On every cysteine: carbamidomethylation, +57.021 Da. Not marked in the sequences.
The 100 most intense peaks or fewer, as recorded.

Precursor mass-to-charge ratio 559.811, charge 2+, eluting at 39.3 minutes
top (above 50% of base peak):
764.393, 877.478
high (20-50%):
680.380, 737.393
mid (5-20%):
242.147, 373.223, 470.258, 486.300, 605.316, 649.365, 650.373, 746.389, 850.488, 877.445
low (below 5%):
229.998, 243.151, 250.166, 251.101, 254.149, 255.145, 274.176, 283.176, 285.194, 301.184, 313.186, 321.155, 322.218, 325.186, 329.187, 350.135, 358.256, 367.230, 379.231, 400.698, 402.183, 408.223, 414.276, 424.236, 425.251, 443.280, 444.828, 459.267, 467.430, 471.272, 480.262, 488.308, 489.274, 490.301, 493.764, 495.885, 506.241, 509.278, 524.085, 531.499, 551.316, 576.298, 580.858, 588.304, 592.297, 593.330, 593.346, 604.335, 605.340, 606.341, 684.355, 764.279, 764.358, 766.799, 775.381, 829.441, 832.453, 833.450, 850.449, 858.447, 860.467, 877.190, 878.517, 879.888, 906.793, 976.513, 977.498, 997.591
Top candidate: AAVLDYLTPR
Confidence: secure
Modifications: none; Intensity explained: 44%; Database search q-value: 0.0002; Protein: Long-chain-fatty-acid--CoA ligase (CCNA_00192, A0A0H3C3Z8); Species: Caulobacter vibrioides; Order not fixed by the main ion series: A1-V3, T8-R10
Interpreted peaks: {"764.393": "y6", "877.478": "y7", "486.300": "y4", "649.365": "y5", "242.147": "b3", "470.258": "b5", "746.389": "y6-H2O", "373.223": "y3", "255.145": "y2-NH3", "829.441": "b8-H2O", "480.262": "y8-NH3^2+", "325.186": "y5^2+"}

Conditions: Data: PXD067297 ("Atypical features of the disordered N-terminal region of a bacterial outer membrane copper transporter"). The specimen is from Caulobacter vibrioides NA1000. Proteins were cut into peptides with trypsin. What were the spectra measured on? timsTOF Pro.